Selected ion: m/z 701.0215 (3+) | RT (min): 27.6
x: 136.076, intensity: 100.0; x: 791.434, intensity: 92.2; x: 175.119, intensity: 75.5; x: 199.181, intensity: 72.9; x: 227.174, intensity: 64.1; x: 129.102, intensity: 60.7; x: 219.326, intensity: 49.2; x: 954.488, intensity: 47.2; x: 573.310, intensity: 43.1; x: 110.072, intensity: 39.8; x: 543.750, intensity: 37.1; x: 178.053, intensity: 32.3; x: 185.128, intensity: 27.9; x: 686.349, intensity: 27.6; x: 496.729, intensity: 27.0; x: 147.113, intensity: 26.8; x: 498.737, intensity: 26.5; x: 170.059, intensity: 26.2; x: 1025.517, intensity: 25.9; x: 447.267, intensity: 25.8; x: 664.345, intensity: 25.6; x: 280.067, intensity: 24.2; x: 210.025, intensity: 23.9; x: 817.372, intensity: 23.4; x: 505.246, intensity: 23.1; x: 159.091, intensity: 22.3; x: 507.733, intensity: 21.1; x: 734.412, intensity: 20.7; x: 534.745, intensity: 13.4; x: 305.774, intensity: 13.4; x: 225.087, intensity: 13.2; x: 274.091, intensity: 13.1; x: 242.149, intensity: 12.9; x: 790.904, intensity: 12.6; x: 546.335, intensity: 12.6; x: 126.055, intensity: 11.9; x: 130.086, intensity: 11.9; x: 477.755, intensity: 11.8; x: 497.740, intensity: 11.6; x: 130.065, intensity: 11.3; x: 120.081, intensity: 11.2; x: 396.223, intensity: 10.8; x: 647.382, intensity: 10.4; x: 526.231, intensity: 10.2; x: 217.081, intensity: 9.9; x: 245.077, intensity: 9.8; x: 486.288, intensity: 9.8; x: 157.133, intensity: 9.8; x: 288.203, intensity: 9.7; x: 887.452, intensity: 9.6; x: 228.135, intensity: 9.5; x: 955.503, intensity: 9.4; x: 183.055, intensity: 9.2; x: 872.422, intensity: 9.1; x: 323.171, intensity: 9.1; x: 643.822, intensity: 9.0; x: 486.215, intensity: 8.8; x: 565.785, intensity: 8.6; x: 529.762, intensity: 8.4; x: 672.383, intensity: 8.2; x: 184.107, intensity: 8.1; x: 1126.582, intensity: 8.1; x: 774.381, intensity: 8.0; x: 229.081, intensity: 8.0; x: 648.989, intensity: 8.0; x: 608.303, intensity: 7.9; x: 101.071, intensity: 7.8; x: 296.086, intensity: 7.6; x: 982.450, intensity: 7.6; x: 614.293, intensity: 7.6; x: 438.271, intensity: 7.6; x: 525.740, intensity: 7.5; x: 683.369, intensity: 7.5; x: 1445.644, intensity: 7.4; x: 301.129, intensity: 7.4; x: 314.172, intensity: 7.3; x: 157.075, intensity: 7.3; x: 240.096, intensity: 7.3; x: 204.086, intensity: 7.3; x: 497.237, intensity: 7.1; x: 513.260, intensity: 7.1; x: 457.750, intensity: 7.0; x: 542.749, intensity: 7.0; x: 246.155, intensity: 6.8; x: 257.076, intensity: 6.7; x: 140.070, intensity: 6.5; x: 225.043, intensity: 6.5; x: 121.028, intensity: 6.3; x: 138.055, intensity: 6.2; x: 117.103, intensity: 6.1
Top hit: LLLQM(ox)DSSATAYGSTVSK(cam)R [75%]
Neutral mass: 2100.043 Da
Identified fragments:
175.119 → y1 +R
447.267 → y3 +SK(cam)
546.335 → y4 +V
647.382 → y5 +T
734.412 → y6 +S
791.434 → y7 +G
396.223 → y7²⁺
954.488 → y8 +Y
477.755 → y8²⁺
1126.582 → y10 +TA
686.349 → y13²⁺ +SSA
817.372 → y15²⁺ +M(ox)D
227.174 → b2 +LL
199.181 → a2
101.071 → immonium Q
136.076 → immonium Y

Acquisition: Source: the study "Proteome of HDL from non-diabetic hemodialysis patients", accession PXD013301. The sample derives from Homo sapiens. Recorded for this sample: material: HDL from plasma; clinical group: healthy control (potential kidney donor). Enzyme used for proteolysis: trypsin. The data come from Q Exactive.